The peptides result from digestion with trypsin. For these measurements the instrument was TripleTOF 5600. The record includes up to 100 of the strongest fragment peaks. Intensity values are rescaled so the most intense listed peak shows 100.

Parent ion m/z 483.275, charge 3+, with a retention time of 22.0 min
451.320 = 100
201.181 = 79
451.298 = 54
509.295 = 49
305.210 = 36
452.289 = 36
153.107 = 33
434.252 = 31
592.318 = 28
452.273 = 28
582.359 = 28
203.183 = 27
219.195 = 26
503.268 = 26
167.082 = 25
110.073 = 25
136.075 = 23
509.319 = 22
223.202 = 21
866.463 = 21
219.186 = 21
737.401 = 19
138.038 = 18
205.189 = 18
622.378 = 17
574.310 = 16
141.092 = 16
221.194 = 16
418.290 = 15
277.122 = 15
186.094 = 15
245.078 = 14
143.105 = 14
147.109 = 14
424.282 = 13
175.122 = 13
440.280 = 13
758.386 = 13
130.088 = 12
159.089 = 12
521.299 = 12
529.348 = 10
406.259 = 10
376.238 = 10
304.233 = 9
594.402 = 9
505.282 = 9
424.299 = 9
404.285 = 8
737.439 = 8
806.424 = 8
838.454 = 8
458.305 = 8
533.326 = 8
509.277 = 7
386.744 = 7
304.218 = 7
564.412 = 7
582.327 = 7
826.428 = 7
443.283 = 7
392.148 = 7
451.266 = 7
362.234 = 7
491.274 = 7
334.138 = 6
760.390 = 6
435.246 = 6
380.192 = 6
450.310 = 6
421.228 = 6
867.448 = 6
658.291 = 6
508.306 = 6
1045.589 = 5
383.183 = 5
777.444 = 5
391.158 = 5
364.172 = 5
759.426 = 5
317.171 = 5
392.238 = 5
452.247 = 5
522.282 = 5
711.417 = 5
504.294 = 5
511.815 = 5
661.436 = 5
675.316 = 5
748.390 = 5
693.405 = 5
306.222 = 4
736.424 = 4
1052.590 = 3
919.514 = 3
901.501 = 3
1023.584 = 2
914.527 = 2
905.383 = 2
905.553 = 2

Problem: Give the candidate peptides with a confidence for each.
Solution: [+304.2054]-FGLDEMK[+304.2054]
P(correct): 99%

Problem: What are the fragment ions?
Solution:
- tag ion, 305.210
- a1, 424.282
- y1, 451.320
- b1, 452.289
- b2-H2O, 491.274
- b2, 509.295
- y2, 582.359
- a3, 594.402
- b3, 622.378
- y3-H2O, 693.405
- y3, 711.417
- b4, 737.401
- y4, 826.428
- a5, 838.454
- b5, 866.463
Probable second peptide in the scan: [+304.2054]-AEVSDIAIAVR, 3+, precursor 483.28. Ions: y1 175.122, y4 458.305, y5 529.348, b5 806.424, b6 919.514